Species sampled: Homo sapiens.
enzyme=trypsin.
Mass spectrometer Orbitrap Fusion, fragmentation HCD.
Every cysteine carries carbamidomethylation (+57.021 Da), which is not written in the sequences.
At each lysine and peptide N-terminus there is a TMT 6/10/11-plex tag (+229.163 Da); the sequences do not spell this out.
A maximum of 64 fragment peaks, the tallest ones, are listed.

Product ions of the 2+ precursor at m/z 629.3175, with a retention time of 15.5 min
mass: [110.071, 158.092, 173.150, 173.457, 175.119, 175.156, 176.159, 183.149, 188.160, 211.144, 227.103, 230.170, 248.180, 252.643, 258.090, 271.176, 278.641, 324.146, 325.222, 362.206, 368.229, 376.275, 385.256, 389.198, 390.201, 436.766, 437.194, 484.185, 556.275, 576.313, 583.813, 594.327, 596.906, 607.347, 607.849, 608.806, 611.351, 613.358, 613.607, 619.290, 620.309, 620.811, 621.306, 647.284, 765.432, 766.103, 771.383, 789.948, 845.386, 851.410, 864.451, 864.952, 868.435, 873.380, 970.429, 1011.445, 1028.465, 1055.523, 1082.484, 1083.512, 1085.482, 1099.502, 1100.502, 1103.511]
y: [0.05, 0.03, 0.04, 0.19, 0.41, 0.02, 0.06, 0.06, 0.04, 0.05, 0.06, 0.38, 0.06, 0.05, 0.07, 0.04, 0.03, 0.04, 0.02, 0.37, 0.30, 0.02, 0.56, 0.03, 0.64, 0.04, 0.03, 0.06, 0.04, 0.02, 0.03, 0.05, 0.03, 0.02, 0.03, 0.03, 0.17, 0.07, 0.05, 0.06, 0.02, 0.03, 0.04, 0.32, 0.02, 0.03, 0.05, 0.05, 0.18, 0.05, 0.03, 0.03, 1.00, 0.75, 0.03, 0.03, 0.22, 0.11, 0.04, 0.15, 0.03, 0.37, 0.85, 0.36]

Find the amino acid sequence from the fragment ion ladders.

With m/z 629.3175 and charge 2+, the precursor has a neutral mass of 1256.620 Da.

y ladder, starting at 19.018 for water plus a proton, read from the C-terminus:
y1 175.119: +156.101 = R
y3 385.256: +210.137 = a gap consistent with L/I + P
y5 611.351: +226.095 = a gap consistent with E + P
y6 771.383: +160.032 = C(+57.02)
y7 868.435: +97.052 = P
The last y ion falls 389.19 short of MH+, which corresponds to C(+57.02) with the terminal +229.16

b series read N-terminus first; origin at a proton (1.007):
b1 390.201: +389.194 = C(+57.02) with the terminal +229.16
b3 647.284: +257.083 = a gap consistent with C(+57.02) + P, or E + Q
b5 873.380: +226.096 = a gap consistent with E + P
b6 970.429: +97.049 = P
b7 1083.512: +113.083 = L/I
Remaining mass between the last b ion and MH+ - H2O: 156.11 = R

Sequence with mass gaps: CPC[226.096 Da]PLR. Each L may be isoleucine.

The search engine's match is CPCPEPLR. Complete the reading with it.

The gap of 226.096 is PE, calculated 226.095.
Whole peptide: calculated 1256.621 Da, measured 1256.620.

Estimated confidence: 0.99
Ion assignments:
  175.119 y1
  385.256 y3
  611.351 y5
  771.383 y6
  868.435 y7
  390.201 b1
  647.284 b3
  873.380 b5
  970.429 b6
  1083.512 b7
  158.092 y1-17
  271.176 y2-17
  368.229 y3-17
  594.327 y5-17
  851.410 y7-17
  362.206 a1
  619.290 a3
  845.386 a5
  1055.523 a7
  620.309 precursor-18^2+
  183.149 int. PL-28
  211.144 int. PL
  227.103 int. PE
  258.090 int. PC
  484.185 int. PCPE
  230.170 whole tag
  620.811 precursor-18^2+ isotope